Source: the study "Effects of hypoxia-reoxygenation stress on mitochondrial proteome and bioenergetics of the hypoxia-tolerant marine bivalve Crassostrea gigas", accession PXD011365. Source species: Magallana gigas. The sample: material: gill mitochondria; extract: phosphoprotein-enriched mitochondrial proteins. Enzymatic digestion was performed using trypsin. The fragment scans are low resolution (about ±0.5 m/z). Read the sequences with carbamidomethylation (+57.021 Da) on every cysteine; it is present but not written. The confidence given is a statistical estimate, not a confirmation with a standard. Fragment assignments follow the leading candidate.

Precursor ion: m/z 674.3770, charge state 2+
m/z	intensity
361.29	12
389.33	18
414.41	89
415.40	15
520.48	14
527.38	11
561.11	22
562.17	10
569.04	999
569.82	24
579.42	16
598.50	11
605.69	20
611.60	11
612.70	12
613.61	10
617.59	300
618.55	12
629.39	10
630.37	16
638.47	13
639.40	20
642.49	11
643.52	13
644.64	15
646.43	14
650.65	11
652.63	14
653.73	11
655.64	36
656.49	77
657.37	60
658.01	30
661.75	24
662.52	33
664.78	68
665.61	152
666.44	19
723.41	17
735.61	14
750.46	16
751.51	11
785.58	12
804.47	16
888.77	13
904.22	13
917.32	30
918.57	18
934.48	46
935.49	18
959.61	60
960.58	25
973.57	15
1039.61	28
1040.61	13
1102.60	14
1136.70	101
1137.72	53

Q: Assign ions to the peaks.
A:
m/z 414.41: y4
m/z 415.40: y4 13C
m/z 569.04: y11++
m/z 617.59: y12++
m/z 662.52: b6-NH3
m/z 665.61: precursor-H2O++
m/z 917.32: b9-NH3
m/z 934.48: b9
m/z 935.49: b9 13C
m/z 1039.61: y10
m/z 1040.61: y10 13C
m/z 1136.70: y11
m/z 1137.72: y11 13C

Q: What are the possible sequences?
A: NPPPLCAAIPGLK
Confidence: 0.99